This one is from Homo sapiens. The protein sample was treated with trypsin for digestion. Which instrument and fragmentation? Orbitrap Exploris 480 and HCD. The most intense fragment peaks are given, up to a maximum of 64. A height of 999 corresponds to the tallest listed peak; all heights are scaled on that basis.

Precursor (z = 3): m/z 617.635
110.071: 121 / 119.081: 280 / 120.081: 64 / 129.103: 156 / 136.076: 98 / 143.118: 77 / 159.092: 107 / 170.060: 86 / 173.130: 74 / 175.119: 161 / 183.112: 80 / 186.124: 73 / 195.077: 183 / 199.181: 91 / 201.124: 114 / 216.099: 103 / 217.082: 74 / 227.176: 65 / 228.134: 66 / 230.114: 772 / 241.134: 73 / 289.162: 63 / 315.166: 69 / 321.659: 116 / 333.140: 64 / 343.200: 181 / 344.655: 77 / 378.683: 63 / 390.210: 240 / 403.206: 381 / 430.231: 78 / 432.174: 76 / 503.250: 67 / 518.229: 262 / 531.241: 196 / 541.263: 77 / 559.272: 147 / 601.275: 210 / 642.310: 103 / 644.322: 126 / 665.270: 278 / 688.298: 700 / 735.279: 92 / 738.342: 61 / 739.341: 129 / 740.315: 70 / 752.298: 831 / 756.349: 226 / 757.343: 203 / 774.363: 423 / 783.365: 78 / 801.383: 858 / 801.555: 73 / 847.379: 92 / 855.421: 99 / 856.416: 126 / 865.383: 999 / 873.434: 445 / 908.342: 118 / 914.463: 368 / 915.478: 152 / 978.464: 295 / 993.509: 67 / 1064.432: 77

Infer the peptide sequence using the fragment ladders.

Precursor (3+) at m/z 617.635: neutral mass 1849.883 Da.

y ions read from the C-terminal end; the starting point is water plus a proton (19.018):
y1 175.119: +156.101 = R
y2 289.162: +114.043 = N
y3 403.206: +114.044 = N
y4 518.229: +115.023 = D
y5 665.270: +147.041 = M(+15.99)
y6 752.298: +87.028 = S
y7 865.383: +113.085 = L/I
y8 978.464: +113.081 = L/I
Last y -> MH+ (whole peptide): 872.43 = an unresolved gap

b series, N-terminal end first, starting from the mass of a proton (1.007):
b2 230.114: +229.107 = a gap consistent with Q + T
b3 343.200: +113.086 = L/I
b4 430.231: +87.031 = S
b5 559.272: +129.041 = E
b7 774.363: +215.091 = a gap consistent with N + T, or Q + S
b8 873.434: +99.071 = V

Reading, N- to C-terminus: <229.107>LSE<215.091>VLLSM[Oxidation]DNNR (unresolved stretches are given as masses). L is written for L/I.

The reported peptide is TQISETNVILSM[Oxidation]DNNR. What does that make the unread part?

229.107: TQ, 229.106 by calculation
215.091: TN, 215.091 by calculation
The peptide's calculated mass is 1849.884 Da.

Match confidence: 99%
Fragment annotation: internal IS-CO (173.130); y1+ (175.119); internal IS-H2O (183.112); internal IL-CO (199.181); internal IS (201.124); internal TN (216.099); internal SE (217.082); internal IL (227.176); b2+ (230.114); y2+ (289.162); internal TNV (315.166); y5++ (333.140); b3+ (343.200); y3+ (403.206); b4+ (430.231); internal SETN (432.174); y4+ (518.229); b5-H2O+ (541.263); b5+ (559.272); b6-H2O+ (642.310); y5+ (665.270); y6-CH4SO+ (688.298); y6-NH3+ (735.279); y6+ (752.298); b7-H2O+ (756.349); b7-NH3+ (757.343); b7+ (774.363); y7-CH4SO+ (801.383); y7-H2O+ (847.379); b8-H2O+ (855.421); b8-NH3+ (856.416); y7+ (865.383); b8+ (873.434); y8+ (978.464)